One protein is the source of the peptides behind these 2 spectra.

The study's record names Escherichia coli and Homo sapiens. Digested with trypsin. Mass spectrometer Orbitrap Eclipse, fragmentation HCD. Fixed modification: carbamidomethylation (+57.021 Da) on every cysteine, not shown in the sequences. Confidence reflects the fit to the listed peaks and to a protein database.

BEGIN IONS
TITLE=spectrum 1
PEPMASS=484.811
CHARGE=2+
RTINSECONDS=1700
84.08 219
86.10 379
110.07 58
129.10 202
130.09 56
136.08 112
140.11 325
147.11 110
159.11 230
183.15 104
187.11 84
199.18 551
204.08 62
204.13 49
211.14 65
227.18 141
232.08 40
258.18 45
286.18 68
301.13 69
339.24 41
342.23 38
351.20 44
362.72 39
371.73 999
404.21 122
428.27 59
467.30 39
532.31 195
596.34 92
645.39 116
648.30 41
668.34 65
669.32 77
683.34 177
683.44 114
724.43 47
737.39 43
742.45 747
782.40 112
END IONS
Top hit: LLPLKGAEK
ID confidence: near certain
Fragment annotation: imm(K-NH3) (84.08); imm(L/I) (86.10); y1-H2O (129.10); y1-NH3 (130.09); y1 (147.11); int. LP-CO (183.15); a2 (199.18); int. LP (211.14); b2 (227.18); int. PLK (339.24); y7-H2O++ (362.72); y7++ (371.73); y4 (404.21); y8++ (428.27); int. PLKGA (467.30); y5 (532.31); int. PLKGAE (596.34); y6 (645.39); y7-H2O (724.43); y7 (742.45)

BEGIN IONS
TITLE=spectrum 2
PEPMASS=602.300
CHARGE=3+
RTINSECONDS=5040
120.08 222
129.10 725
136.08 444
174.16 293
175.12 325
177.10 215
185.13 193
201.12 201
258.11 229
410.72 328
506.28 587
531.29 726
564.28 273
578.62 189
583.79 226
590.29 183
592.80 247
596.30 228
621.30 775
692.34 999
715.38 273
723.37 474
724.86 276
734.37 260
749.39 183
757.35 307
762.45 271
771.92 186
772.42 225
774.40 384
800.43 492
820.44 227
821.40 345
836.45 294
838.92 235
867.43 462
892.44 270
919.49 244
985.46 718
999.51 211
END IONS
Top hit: AGEVERDLDKADSMIR
ID confidence: near certain
Fragment annotation: y1 (175.12); b3 (258.11); y7++ (410.72); y4 (506.28); y15+++ (578.62); b11-H2O++ (583.79); b11++ (592.80); precursor-H2O+++ (596.30); y5 (621.30); y6 (692.34); y12++ (724.86); b7 (757.35); y13++ (774.40); y7 (820.44); y14++ (838.92); y15++ (867.43); b9 (985.46)

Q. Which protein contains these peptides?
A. Plectin (PLEC, Q15149, Homo sapiens).